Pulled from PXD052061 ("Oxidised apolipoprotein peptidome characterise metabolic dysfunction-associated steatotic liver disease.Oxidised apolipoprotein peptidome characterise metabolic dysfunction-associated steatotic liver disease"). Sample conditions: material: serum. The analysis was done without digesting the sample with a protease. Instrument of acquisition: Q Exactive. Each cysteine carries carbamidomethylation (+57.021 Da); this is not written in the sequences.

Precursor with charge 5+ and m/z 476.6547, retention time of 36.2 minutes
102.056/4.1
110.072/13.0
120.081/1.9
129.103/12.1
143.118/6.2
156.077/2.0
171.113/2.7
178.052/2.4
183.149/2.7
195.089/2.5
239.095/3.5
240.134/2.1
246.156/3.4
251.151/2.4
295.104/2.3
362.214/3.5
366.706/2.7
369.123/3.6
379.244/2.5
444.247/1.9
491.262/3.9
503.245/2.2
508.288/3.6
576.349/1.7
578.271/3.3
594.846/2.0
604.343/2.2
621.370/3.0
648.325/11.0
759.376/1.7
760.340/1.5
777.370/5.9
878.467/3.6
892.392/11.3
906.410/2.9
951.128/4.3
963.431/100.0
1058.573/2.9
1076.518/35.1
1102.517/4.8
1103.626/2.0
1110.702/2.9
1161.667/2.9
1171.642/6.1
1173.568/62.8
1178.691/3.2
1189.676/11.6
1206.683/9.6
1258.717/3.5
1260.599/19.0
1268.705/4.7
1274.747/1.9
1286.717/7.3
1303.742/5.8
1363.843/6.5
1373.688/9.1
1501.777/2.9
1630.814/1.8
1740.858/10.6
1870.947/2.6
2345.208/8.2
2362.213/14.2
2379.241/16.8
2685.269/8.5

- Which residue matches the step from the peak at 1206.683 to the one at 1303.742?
  The two peaks differ by 97.059; this matches proline (P), residue mass 97.053.

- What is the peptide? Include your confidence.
    KLHELQEKLSPLGEEMRDRA: 0.99

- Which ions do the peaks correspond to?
  imm(E) = 102.06, imm(H) = 110.07, int LG-CO = 143.12, int LG = 171.11, y(2) = 246.16, int LH = 251.15, b(6)-NH3^2 = 366.71, b(3) = 379.24, b(4)-NH3 = 491.26, b(4) = 508.29, b(10)-H2O^2 = 594.85, b(5)-NH3 = 604.34, b(5) = 621.37, y(5) = 648.33, y(6)-NH3 = 760.34, y(6) = 777.37, b(7) = 878.47, y(7) = 906.41, y(8) = 963.43, y(9) = 1076.52, y(10) = 1173.57, a(10) = 1178.69, b(10) = 1206.68, y(11) = 1260.60, b(11)-NH3 = 1286.72, b(11) = 1303.74, y(12) = 1373.69, y(13) = 1501.78, y(14) = 1630.81, y(15)-H2O = 1740.86, parent = 2379.24

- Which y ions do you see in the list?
  y2, y5, y6, y7, y8, y9, y10, y11, y12, y13 and y14.

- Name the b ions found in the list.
  b3, b4, b5, b7, b10 and b11.

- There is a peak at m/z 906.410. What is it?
  m/z 906.410, ion y(7), the last 7 residues (EEMRDRA), charge 1+.